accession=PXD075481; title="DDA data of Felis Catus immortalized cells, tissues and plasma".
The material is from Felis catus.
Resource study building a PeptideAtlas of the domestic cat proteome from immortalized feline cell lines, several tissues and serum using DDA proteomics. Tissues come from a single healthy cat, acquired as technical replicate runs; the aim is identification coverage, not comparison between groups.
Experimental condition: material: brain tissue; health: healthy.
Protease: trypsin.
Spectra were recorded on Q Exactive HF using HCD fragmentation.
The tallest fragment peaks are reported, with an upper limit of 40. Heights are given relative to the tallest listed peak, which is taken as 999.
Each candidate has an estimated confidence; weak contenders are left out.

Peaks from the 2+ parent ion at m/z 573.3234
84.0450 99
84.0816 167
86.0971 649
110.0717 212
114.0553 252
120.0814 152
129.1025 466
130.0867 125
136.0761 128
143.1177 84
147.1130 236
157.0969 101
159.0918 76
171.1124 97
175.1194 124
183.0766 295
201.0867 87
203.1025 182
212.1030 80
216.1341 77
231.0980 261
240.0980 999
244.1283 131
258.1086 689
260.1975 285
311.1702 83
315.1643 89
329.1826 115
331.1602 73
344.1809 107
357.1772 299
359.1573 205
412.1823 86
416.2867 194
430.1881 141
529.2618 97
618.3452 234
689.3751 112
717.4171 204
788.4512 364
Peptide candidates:
#1 TELLLSAEAAK (90%)
PTMs: none
Elemental formula: C50H88N12O18
Theoretical neutral mass: 1144.6340 Da
Error: -1.5 ppm
Matched intensity: 28%
Bond coverage: 4 of 10
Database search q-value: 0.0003
Order not shown by the fragments: T1-E2, L5-A10
Fragment annotation: 84.0450 is immonium E-H2O, 84.0816 is immonium K-NH3, 86.0971 is immonium L/I, 129.1025 is y1-H2O, 130.0867 is y1-NH3, 147.1130 is y1, 203.1025 is a2, 231.0980 is b2, 344.1809 is b3, 689.3751 is y7